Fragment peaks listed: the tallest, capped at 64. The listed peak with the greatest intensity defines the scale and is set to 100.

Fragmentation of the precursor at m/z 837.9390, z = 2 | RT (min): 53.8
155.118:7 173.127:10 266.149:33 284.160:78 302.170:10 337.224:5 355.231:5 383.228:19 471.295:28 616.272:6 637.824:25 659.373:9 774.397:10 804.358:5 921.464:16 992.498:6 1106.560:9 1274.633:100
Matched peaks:
471.295 → y4
659.373 → y6 +ST
774.397 → y7 +D
921.464 → y8 +F
992.498 → y9 +A
1106.560 → y10 +N
1274.633 → y12 +PA
637.824 → y12(2+)
302.170 → b3 +IST
284.160 → b3-H2O
383.228 → b4-H2O
173.127 → a2
616.272 → internal-PANAFD
Best match: ISTVPANAFDSTPNLK
Estimated confidence: high
Modifications: none
Chemical formula: C74H119N19O25
Calculated mass: 1673.8625 Da
Error: +0.6 ppm
Backbone bonds with an ion: 8 of 15
Protein: Podocan (PODN, A0A8C0MCL0)
Location: 586-601
Precursor neutral mass: 1673.863 Da
Order not shown by the fragments: I1-T3, P5-A6, S11-T12, P13-K16

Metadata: The sample under study is from Canis lupus familiaris. Recorded for this sample: strain: MDCK; material: small extracellular vesicles (100,000 g pellet) from conditioned medium; medium: culture medium without fetal bovine serum. The proteins were cleaved with trypsin. Tandem mass spectra were obtained on Q Exactive.